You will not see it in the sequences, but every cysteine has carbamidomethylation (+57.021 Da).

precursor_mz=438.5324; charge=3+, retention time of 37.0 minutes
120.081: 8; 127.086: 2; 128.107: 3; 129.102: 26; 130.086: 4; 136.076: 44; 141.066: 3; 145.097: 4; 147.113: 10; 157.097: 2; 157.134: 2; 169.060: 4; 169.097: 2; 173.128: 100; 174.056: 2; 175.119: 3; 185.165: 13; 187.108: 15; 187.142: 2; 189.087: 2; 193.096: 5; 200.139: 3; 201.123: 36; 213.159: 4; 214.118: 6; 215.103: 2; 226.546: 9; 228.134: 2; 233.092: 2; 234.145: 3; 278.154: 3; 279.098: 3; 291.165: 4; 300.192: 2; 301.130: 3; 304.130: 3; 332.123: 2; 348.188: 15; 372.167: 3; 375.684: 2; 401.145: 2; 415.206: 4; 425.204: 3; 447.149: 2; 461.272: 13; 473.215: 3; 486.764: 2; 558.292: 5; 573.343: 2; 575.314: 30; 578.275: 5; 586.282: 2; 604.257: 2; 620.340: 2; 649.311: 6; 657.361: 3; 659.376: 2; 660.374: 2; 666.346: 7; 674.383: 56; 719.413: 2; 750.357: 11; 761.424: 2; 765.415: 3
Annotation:
147.113: y1 +K
278.154: y2 +M
415.206: y3 +H
578.275: y4 +Y
649.311: y5 +A
750.357: y6 +T
375.684: y6(2+)
129.102: y1-H2O
130.086: y1-NH3
169.060: b2-H2O
332.123: b3-H2O
447.149: b4-H2O
136.076: imm Y
Top candidate: EGYDVTAYHMK
Match confidence: 0.99
Lower-ranked matches: nothing close
PTMs: none
Monoisotopic mass: 1312.5758 Da
Error: -0.3 ppm
Intensity explained: 23%
Cleavages seen: 6 of 10
Source protein: tRNA-specific 2-thiouridylase MnmA (mnmA, H9UEZ9)
Residues: 32-42
Species: Fervidobacterium pennivorans
Residues whose order the peaks leave open: E1-V5

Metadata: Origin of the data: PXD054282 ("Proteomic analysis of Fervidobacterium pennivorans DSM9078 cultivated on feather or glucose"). Sample: Fervidobacterium pennivorans DSM 9078. Sample conditions: strain: DSM 9078; genome: CP003260. Proteolysis: trypsin. The measurements were made on Orbitrap Exploris 480.